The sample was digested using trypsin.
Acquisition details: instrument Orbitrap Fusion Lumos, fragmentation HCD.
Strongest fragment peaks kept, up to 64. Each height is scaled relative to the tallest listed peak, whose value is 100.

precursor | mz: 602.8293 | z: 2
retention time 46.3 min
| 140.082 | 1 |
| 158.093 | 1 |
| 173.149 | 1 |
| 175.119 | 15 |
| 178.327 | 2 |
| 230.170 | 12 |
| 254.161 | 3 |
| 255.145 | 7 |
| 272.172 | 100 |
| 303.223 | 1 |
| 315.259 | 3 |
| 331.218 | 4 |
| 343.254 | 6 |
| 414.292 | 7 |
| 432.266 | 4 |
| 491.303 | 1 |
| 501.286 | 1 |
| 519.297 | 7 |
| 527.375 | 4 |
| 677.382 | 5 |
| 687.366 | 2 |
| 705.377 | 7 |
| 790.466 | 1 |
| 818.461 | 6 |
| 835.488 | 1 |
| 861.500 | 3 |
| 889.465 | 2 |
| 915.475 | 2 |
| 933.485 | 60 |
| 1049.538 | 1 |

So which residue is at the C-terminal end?
Arginine, R.

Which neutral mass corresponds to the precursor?
M = (m/z − 1.00728) × 2 = 1203.644 Da.

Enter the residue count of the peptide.
A total of 8 residues.

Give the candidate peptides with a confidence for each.
[TMT6plex]-TTSWLDPR, 95%

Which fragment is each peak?
y1-NH3+ = 158.09, y1+ = 175.12, cleaved tag = 230.17, y2-H2O+ = 254.16, y2-NH3+ = 255.15, y2+ = 272.17, a1+ = 303.22, b1+ = 331.22, b2+ = 432.27, a3+ = 491.30, b3-H2O+ = 501.29, b3+ = 519.30, a4+ = 677.38, b4-H2O+ = 687.37, b4+ = 705.38, a5+ = 790.47, b5+ = 818.46, b6-H2O+ = 915.48, b6+ = 933.49

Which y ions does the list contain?
y1 and y2.

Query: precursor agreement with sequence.
Theoretical m/z = 602.8298, thus error = -0.9 ppm.

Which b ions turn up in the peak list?
b1, b2, b3, b4, b5 and b6.

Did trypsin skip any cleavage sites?
Missed cleavages: none.